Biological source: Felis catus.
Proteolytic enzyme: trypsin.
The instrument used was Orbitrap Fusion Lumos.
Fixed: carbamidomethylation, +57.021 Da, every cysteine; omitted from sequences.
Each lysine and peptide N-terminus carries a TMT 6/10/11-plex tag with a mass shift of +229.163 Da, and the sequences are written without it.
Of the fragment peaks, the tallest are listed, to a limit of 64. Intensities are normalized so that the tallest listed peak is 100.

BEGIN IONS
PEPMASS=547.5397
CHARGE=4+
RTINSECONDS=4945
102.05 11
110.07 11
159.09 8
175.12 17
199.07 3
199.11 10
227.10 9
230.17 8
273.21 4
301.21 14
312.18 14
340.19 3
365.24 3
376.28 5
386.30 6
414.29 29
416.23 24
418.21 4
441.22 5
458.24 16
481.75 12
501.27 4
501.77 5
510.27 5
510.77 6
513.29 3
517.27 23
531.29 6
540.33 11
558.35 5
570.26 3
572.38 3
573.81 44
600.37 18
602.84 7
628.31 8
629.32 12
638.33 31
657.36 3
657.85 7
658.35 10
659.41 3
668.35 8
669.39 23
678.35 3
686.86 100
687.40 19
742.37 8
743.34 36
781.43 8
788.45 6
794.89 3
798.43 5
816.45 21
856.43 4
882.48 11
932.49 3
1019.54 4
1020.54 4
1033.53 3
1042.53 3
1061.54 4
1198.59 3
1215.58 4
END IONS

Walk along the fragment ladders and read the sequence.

Since the precursor at m/z 547.5397 has charge 4+, its neutral mass is 2186.130 Da.

The y series goes from the C-terminus, and its starting value is water plus a proton (19.018):
y1 175.12: +156.10 = R
y3 418.21: +243.09 = a gap (could be D + Q, or E + N, or G + W, in either order)
y4 531.29: +113.08 = L/I
y5 668.35: +137.06 = H
y6 781.43: +113.08 = L/I
y7 882.48: +101.05 = T
y8 1019.54: +137.06 = H
Subtract the last y ion from the whole peptide (MH+): 1167.60 = unidentified residues

b series, read from the N-terminus, starting from a proton (1.007):
b1 301.21: +300.20 = A with the terminal +229.16
b2 416.23: +115.02 = D
b3 513.29: +97.06 = P
b4 628.31: +115.02 = D
b5 743.34: +115.03 = D
b6 856.43: +113.09 = L/I

b 856.43 plus y 1019.54 differs from the neutral mass plus two protons by 312.17 = unidentified residues

Combined: ADPDDL(312.17 Da)HTLHL(243.09 Da)R. These steps give only the mass of each gap. L stands for leucine or isoleucine, which have the same mass.

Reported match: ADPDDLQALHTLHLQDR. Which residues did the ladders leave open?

312.17: QAL, 312.180 by calculation
243.09: QD, 243.086 by calculation
Total: 2186.128 Da calculated, 2186.130 Da from the precursor.

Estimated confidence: 99%
Explained peaks: b5 743.34, b2 416.23, y1 175.12, b1 301.21, y7 882.48, H immonium 110.07, y11-NH3++ iso1 658.35, cleaved tag 230.17, y6 781.43, y5 668.35, b4 628.31, y11-NH3++ 657.85, y8++ iso1 510.77, y4 531.29, y8++ 510.27, y8-H2O++ iso1 501.77, y8 iso1 1020.54, y8-H2O++ 501.27, y3 418.21, b6 856.43, y8 1019.54, a1 273.21, y11-H2O++ 657.36, b3 513.29